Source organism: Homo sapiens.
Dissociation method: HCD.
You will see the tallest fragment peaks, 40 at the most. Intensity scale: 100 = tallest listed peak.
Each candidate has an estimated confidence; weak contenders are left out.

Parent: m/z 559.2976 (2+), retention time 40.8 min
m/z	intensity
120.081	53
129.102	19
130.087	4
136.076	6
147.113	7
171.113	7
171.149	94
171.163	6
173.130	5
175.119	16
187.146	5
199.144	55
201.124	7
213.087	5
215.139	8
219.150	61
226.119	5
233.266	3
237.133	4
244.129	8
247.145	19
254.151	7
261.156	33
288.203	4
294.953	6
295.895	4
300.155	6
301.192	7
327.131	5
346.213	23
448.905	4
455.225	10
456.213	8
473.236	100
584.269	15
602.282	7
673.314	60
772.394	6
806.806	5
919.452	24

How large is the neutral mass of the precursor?
The value is 1116.581 Da, the product of (m/z − 1.00728) and 2.

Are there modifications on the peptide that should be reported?
No.

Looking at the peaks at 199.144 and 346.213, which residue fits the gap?
The gap is 147.069, which matches phenylalanine (F), residue mass 147.068.

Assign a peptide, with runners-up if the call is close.
* VVFVAEPDNK (prob. 0.99)

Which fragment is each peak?
147.113 (y1 +K); 261.156 (y2 +N); 473.236 (y4 +PD); 602.282 (y5 +E); 673.314 (y6 +A); 919.452 (y8 +FV); 199.144 (b2 +VV); 346.213 (b3 +F); 129.102 (y1-H2O); 130.087 (y1-NH3); 244.129 (y2-NH3); 455.225 (y4-H2O); 456.213 (y4-NH3); 584.269 (y5-H2O); 171.149 (a2); 171.113 (internal VA); 213.087 (internal PD); 219.150 (internal VF-CO); 247.145 (internal VF); 300.155 (internal VAE); 327.131 (internal PDN); 120.081 (immonium F)

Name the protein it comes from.
Dolichyl-diphosphooligosaccharide--protein glycosyltransferase subunit 2 (RPN2, P04844), residues 447 to 456.

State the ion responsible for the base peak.
m/z 473.236 is y4: the last 4 residues (PDNK), charge 1+.

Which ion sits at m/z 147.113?
The peak at m/z 147.113 is y1: the last residue (K), charge 1+.

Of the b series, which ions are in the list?
b2 and b3.